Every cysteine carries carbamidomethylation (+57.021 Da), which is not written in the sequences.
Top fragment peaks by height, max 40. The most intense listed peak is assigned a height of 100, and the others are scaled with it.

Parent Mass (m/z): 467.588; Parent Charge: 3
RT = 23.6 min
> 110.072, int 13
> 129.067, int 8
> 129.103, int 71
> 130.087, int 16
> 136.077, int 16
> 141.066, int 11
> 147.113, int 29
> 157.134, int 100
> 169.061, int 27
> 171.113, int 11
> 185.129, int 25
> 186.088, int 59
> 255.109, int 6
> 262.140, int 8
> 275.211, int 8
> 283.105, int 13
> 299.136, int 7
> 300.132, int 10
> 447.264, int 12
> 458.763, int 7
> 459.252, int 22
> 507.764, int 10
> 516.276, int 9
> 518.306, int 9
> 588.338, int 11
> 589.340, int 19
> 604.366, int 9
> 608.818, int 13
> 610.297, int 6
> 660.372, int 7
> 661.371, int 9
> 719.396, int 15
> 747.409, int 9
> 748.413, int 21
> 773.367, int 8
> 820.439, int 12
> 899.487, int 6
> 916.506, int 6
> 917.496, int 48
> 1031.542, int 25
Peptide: ALGQNPTN(+0.98)SEIKK
Match confidence: almost certain
Runners-up: n/a
Chemical formula: C59H101N17O22
Calculated monoisotopic mass: 1399.7307 Da
Share of listed intensity explained: 68%
Backbone bonds with an ion: 8 of 12
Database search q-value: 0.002
Neutral mass: 1399.742 Da
Stretches of unproven order: A1-L2, G3-Q4, S9-I11
Explained peaks: y1-H2O = 129.103 | y1-NH3 = 130.087 | y1 = 147.113 | a2 = 157.134 | internal-LG = 171.113 | b2 = 185.129 | internal-GQ = 186.088 | y2 = 275.211 | internal-GQN = 300.132 | y8 2+ = 459.252 | y9-NH3 2+ = 507.764 | y9 2+ = 516.276 | y5 = 604.366 | y11 2+ = 608.818 | y6 = 719.396 | y7 = 820.439 | y8-H2O = 899.487 | y8 = 917.496 | y9 = 1031.542

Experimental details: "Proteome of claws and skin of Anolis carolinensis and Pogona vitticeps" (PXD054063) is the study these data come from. Species listed for the study: Anolis carolinensis and Pogona vitticeps. Recorded for this sample: material: back skin. The digesting enzyme was trypsin. The fragmentation method was HCD, and the measurements were made on Orbitrap Exploris 480.